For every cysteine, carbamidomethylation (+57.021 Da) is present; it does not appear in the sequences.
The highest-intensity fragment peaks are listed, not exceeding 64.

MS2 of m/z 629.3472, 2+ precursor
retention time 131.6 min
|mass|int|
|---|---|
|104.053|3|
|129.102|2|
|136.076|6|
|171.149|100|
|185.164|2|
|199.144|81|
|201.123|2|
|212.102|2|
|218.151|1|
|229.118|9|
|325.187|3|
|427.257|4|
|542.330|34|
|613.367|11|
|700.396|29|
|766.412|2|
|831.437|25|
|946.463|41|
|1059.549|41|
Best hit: VVIDMSAPNLAK (0.99)
Mods: none; Calculated mass: 1256.6799 Da; Mass error: -0.0 ppm; Cleavages seen: 7 of 11; From protein: Arginine--tRNA ligase (argS, Q88CU1); Species: Pseudomonas putida; Precursor neutral mass: 1256.680 Da; Residues the ladder does not order: P8-L10, A11-K12
Interpreted peaks:
* 104.053 = imm M
* 129.102 = y1-H2O
* 171.149 = a2
* 199.144 = b2
* 201.123 = y2-NH3
* 212.102 = internal-PN
* 218.151 = y2
* 229.118 = internal-ID
* 325.187 = internal-PNL
* 427.257 = b4
* 542.330 = y5
* 613.367 = y6
* 700.396 = y7
* 831.437 = y8
* 946.463 = y9
* 1059.549 = y10

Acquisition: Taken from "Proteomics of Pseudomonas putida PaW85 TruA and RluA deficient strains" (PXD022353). organism=Pseudomonas putida KT2440. Digestion protease: trypsin. Instrument used: LTQ Orbitrap XL.